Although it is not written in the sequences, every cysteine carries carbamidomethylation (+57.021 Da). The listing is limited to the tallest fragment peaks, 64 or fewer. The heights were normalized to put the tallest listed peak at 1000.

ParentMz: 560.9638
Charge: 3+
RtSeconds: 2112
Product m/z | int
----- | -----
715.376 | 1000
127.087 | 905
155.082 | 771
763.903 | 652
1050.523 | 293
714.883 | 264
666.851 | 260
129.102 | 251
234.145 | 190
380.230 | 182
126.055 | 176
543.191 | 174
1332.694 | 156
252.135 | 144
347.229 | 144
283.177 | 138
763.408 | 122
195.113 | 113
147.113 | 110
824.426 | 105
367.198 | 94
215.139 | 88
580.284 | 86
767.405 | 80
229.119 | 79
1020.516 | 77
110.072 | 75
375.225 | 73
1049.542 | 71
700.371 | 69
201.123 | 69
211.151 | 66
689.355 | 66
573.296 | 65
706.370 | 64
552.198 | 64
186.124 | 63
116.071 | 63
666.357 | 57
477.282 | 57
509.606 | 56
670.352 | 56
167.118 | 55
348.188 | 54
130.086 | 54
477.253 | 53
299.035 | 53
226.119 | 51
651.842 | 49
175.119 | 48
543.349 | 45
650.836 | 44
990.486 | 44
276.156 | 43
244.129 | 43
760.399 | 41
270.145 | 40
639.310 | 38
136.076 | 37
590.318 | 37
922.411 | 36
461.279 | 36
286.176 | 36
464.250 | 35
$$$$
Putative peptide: GPPPPGKPQ[Deamidated]GPPPQGGSK [very high, 99%]
Modifications: deamidation on Q9
Calculated monoisotopic mass: 1679.8631 Da
Share of listed intensity explained: 69%
From protein: Basic salivary proline-rich protein 2 (PRB2, P02812)
Observed mass: 1679.870 Da
Interpreted peaks: 127.087 a2 | 129.102 y1-H2O | 130.086 y1-NH3 | 147.113 y1 | 155.082 b2 | 167.118 PP-CO internal | 186.124 GK internal | 195.113 PP internal | 226.119 PQ internal | 234.145 y2 | 252.135 b3 | 283.177 PGK internal | 348.188 y4 | 380.230 PPGK internal | 477.253 y15+++ | 477.282 PPPGK internal | 509.606 y16+++ | 573.296 y6 | 666.851 y14++ | 670.352 y7 | 706.370 y15-H2O++ | 715.376 y15++ | 763.903 y16++ | 767.405 y8 | 824.426 y9 | 1050.523 y11 | 1332.694 y14

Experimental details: The sample is from Homo sapiens. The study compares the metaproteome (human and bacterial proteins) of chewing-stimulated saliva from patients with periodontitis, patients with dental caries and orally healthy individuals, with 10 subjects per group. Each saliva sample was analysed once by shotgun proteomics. The sample: material: stimulated saliva; extract: LysC and trypsin digest; method: nano-LC C18 reversed phase, Q Exactive HF, top12 DDA HCD. Frag. method: HCD.